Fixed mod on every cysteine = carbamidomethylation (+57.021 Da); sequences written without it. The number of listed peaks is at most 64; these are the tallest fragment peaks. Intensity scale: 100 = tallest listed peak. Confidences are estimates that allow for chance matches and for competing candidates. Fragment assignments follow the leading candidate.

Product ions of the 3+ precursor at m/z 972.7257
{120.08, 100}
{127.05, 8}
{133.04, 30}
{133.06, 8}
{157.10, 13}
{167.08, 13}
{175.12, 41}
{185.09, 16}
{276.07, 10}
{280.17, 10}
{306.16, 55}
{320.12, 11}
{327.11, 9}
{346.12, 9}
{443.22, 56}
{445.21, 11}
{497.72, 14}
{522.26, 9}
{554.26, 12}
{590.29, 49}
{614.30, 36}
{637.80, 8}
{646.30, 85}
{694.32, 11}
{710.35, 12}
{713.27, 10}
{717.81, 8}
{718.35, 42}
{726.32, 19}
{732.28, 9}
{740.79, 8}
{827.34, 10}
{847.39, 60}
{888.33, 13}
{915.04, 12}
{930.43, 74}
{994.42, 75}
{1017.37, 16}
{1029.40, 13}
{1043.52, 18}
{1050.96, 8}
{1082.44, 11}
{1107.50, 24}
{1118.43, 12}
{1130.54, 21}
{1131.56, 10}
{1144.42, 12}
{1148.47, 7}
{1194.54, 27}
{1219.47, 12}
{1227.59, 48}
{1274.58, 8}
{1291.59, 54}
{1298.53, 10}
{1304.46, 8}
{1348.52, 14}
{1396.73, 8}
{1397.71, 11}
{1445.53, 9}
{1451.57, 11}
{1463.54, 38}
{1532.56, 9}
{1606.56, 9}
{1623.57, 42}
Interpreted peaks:
* 175.12 = y1 +R
* 306.16 = y2 +M
* 443.22 = y3 +H
* 590.29 = y4 +F
* 718.35 = y5 +Q
* 847.39 = y6 +E
* 994.42 = y7 +M[Oxidation]
* 497.72 = y7(2+)
* 1107.50 = y8 +I
* 554.26 = y8(2+)
* 1194.54 = y9 +S
* 1291.59 = y10 +P
* 646.30 = y10(2+)
* 726.32 = y11(2+) +C
* 320.12 = b3 +GDF
* 888.33 = b8
* 1017.37 = b9 +E
* 1118.43 = b10 +T
* 1219.47 = b11 +T
* 1348.52 = b12 +E
* 1463.54 = b13 +D
* 732.28 = b13(2+)
* 1623.57 = b14 +C
* 930.43 = y7-CH4SO
* 1043.52 = y8-CH4SO
* 522.26 = y8-CH4SO(2+)
* 1130.54 = y9-CH4SO
* 1227.59 = y10-CH4SO
* 1274.58 = y10-NH3
* 614.30 = y10-CH4SO(2+)
* 694.32 = y11-CH4SO(2+)
* 717.81 = y11-NH3(2+)
* 1445.53 = b13-H2O
* 157.10 = int PS-CO
* 167.08 = int PS-H2O
* 185.09 = int PS
* 276.07 = int DC
* 346.12 = int TED
* 445.21 = int PSIM[Oxidation]
* 120.08 = imm(F)
* 133.04 = imm(C(cam))
Candidate sequences:
  GDFN[Deamidated]GQMHETTEDCPSIM[Oxidation]EQFHMR at M+2 85%
  anything else 15%
Molecular formula: C119H176N34O44S4; Source protein: Gamma-crystallin S (CRYGS, P06504); Measured neutral mass: 2915.155 Da (M+2 peak); Order not fixed by the main ion series: G1-F3, N4-H8

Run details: Species sampled: Bos taurus. Digested with trypsin. Instrument: Q Exactive Plus (fragmentation by HCD).